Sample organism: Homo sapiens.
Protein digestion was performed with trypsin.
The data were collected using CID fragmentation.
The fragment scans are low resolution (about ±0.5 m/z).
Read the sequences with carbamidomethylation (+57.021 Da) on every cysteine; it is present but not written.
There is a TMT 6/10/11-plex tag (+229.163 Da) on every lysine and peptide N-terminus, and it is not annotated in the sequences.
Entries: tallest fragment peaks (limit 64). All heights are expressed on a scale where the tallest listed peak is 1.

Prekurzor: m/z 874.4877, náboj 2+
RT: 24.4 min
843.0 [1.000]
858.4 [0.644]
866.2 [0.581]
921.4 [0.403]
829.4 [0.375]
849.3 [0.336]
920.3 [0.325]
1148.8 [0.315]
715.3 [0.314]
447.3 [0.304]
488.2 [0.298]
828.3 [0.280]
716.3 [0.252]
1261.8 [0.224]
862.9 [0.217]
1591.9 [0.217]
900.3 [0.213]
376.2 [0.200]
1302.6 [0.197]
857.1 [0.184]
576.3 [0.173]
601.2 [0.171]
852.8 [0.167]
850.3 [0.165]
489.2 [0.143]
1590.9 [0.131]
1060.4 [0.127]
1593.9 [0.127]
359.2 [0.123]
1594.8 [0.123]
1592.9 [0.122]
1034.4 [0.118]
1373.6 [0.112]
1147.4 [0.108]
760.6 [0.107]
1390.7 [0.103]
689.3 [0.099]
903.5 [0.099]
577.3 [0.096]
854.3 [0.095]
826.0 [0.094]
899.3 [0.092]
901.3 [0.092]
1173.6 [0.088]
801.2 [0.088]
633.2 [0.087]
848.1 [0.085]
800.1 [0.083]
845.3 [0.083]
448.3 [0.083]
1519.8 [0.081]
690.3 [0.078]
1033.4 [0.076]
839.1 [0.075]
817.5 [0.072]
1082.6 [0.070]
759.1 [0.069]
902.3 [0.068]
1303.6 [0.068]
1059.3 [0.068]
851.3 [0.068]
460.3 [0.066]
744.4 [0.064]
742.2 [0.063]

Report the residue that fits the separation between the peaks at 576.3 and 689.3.
Between the peaks lies a gap of 113.0, matching leucine or isoleucine (L/I), for which the residue mass is 113.1.

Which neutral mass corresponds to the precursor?
The value is 1746.961 Da, the product of (m/z − 1.00728) and 2.

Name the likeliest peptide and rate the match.
EEINIACIEAK
Confidence: very high
Could also be: none

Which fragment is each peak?
y1+ (376.2) | y2+ (447.3) | y3+ (576.3) | y4+ (689.3) | y5+ (849.3) | y6+ (920.3) | y7+ (1033.4) | y8+ (1147.4) | b2+ (488.2) | b3+ (601.2) | b4+ (715.3) | b5+ (828.3) | b6+ (899.3) | b7+ (1059.3) | y6-NH3+ (903.5) | a2+ (460.3) | b1+ or y1-NH3+ (359.2) | precursor-NH3++ (866.2) | y2+ 13C (448.3) | y5+ 13C (850.3)

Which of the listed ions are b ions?
b2, b3, b4, b5, b6 and b7.

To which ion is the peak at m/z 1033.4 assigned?
The ion y7+ gives the peak at m/z 1033.4; it corresponds to the last 7 residues (IACIEAK), charge 1+.

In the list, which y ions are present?
y1, y2, y3, y4, y5, y6, y7 and y8.